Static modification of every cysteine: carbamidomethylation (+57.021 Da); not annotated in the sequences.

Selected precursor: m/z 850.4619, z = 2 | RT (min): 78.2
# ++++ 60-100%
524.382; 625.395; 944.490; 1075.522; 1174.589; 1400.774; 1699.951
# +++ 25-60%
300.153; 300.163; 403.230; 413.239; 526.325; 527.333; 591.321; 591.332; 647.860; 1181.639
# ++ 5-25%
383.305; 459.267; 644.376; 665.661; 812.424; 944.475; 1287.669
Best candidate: ADLILVMDQGQIVER
Assignment confidence: 0.99
Modifications: none; Chemical formula: C73H126N20O24S; Calculated monoisotopic mass: 1698.8975 Da; Precursor error: +6.9 ppm; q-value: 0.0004; Residues the ladder does not order: A1-L3, D8-G10, Q11-I12, V13-R15
Marked peaks: 1174.589 y10; 625.395 b6; 1075.522 y9; 1400.774 y12; 300.153 b3; 403.230 y3; 413.239 b4; 526.325 b5; 812.424 y7-NH3; 1287.669 y11; 944.475 y8; 644.376 y5

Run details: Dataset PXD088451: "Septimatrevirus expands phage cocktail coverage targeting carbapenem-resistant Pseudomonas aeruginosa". Peptides were produced with trypsin as the protease. Instrument for these spectra: timsTOF HT.